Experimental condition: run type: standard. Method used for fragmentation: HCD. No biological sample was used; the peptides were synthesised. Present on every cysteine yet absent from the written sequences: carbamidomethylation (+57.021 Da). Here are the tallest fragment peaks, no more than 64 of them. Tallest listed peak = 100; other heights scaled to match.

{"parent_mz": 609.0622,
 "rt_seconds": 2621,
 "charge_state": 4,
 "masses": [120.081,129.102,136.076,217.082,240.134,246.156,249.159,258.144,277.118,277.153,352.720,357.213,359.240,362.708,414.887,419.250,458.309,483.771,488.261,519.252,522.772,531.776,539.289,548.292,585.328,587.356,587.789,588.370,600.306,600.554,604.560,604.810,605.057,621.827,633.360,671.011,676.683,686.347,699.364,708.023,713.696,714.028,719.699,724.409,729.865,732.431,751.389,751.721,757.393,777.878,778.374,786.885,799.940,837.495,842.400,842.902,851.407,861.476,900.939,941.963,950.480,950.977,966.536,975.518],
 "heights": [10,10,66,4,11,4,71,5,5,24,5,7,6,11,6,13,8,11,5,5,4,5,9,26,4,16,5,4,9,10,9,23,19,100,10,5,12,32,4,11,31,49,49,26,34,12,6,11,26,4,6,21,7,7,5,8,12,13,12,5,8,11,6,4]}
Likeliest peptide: YLEKVVENSEFEEIHEVIAR (prob. 99%)
PTMs: none | Chemical formula: C109H169N27O36 | Precursor error: -1.1 ppm | Explained intensity: 82% | Stretches of unproven order: A19-R20
Matched peaks:
| m/z | ion |
|---|---|
| 246.156 | y2 |
| 359.240 | y3 |
| 458.309 | y4 |
| 587.356 | y5 |
| 724.409 | y6 |
| 362.708 | y6++ |
| 837.495 | y7 |
| 419.250 | y7++ |
| 966.536 | y8 |
| 483.771 | y8++ |
| 548.292 | y9++ |
| 621.827 | y10++ |
| 414.887 | y10+++ |
| 686.347 | y11++ |
| 729.865 | y12++ |
| 786.885 | y13++ |
| 851.407 | y14++ |
| 900.939 | y15++ |
| 950.480 | y16++ |
| 676.683 | y17+++ |
| 719.699 | y18+++ |
| 757.393 | y19+++ |
| 277.153 | b2 |
| 633.360 | b5 |
| 732.431 | b6 |
| 861.476 | b7 |
| 975.518 | b8 |
| 488.261 | b8++ |
| 531.776 | b9++ |
| 539.289 | y9-H2O++ |
| 777.878 | y13-H2O++ |
| 778.374 | y13-NH3++ |
| 842.400 | y14-H2O++ |
| 941.963 | y16-NH3++ |
| 522.772 | b9-H2O++ |
| 587.789 | b10-NH3++ |
| 249.159 | a2 |
| 604.560 | prec-H2O++++ |
| 604.810 | prec-NH3++++ |
| 217.082 | int(SE) |
| 240.134 | int(EK-H2O) |
| 258.144 | int(EK) |
| 277.118 | int(EF) |
| 357.213 | int(EKV) |
| 120.081 | Imm-F |
| 136.076 | Imm-Y |
| 605.057 | prec-NH3++++ 13C |
| 842.902 | y14-H2O++ 13C |
| 950.977 | y16++ 13C |